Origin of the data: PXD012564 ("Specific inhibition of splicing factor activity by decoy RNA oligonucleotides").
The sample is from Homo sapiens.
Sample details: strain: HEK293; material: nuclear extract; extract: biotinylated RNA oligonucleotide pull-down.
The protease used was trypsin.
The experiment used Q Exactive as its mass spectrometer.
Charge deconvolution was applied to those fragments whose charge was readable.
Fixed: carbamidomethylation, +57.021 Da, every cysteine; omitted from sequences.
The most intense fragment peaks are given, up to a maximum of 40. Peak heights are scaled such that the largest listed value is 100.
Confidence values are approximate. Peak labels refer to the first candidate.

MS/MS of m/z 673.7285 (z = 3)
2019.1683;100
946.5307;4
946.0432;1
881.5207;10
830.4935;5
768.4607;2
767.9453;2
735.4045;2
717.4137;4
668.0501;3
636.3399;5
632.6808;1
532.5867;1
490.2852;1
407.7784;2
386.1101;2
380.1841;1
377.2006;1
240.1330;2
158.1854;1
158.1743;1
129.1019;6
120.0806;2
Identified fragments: 717.4137 y6 | 830.4935 y7 +L | 767.9453 y14++ | 881.5207 y17++ +GGL | 946.0432 y18++ +E | 490.2852 b10++ | 240.1330 b2-H2O | 735.4045 b8-NH3 | 668.0501 parent-NH3+++ | 2019.1683 parent
Likeliest peptide: KEGGLGPLNIPLLADVTRR - 90%
Theoretical neutral mass: 2018.1637 Da | Cleavages seen: 6 of 18 | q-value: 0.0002 | Taxon: Homo sapiens | Residues whose order the peaks leave open: G3-L5, G6-I10, P11-L12, A14-R19